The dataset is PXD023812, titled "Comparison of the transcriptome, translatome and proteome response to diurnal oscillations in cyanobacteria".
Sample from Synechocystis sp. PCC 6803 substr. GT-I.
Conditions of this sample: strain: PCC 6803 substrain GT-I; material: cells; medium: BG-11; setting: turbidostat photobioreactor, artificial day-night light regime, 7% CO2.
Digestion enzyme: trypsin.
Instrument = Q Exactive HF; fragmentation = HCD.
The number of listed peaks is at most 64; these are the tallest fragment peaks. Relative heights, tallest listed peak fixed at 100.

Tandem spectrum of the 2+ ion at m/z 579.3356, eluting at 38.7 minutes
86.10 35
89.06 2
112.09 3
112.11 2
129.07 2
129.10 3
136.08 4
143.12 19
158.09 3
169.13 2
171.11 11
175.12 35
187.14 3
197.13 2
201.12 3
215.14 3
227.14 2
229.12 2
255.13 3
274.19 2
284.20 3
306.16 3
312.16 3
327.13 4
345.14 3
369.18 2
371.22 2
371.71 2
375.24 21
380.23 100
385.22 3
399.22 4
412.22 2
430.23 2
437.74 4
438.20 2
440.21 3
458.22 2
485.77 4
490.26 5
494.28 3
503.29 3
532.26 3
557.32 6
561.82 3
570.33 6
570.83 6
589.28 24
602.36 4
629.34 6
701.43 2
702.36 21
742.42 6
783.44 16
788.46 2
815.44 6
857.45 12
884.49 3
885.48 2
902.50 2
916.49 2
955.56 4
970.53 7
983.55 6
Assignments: 175.12 y1 +R, 274.19 y2 +V, 375.24 y3 +T, 490.26 y4 +D, 380.23 y6(2+) +IR, 437.74 y7(2+) +D, 494.28 y8(2+) +L, 171.11 b2 +GL, 284.20 b3 +L, 399.22 b4 +D, 783.44 b7 +IRD, 884.49 b8 +T, 983.55 b9 +V, 158.09 y1-17, 629.34 y5-17, 742.42 y6-17, 371.22 y6-18(2+), 371.71 y6-17(2+), 857.45 y7-17, 970.53 y8-17, 485.77 y8-17(2+), 143.12 a2, 955.56 a9, 570.33 parent-18(2+), 570.83 parent-17(2+), 201.12 int. TV, 229.12 int. LD, 385.22 int. DIR, 86.10 immonium L/I, 112.09 immonium R-17
Rank 1: GLLDIRDTVR [almost certain]
Species: Synechocystis sp.; Neutral mass: 1156.657 Da